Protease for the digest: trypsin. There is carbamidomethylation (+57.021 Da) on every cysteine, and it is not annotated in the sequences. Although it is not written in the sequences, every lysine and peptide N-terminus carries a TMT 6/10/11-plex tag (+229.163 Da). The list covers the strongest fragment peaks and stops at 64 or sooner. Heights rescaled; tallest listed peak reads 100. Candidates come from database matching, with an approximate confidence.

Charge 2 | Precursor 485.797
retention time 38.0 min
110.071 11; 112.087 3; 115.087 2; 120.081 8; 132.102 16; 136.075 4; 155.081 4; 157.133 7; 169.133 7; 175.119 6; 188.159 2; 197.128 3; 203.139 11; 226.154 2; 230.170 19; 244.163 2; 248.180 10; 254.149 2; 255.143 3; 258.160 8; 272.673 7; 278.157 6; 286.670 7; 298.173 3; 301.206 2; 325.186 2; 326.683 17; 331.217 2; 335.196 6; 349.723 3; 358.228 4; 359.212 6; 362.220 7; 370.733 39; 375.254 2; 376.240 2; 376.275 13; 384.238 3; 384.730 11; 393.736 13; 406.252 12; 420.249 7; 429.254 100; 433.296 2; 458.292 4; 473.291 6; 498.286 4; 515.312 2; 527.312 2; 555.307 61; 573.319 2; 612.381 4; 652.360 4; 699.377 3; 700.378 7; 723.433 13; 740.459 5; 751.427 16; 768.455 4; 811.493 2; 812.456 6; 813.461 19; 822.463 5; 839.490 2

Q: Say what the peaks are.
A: y1+ +I = 132.102, y2+ +A = 203.139, y6+ = 612.381, b1+ +E = 359.212, b2+ +R = 515.312, b4++ +GP = 335.196, b5+ +V = 768.455, b5++ = 384.730, b6+ +A = 839.490, b6++ = 420.249, b2-NH3+ = 498.286, b3-NH3+ = 555.307, b4-NH3+ = 652.360, b4-NH3++ = 326.683, b5-NH3+ = 751.427, b6-NH3+ = 822.463, a1+ = 331.217, a5+ = 740.459, a6+ = 811.493, internal-GPV = 254.149, internal-GPVA = 325.186, Imm-R-NH3 = 112.087, tag ion = 230.170

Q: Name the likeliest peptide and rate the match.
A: ERGPVAI, near certain

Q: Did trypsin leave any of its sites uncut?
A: Uncut after R2; total 1.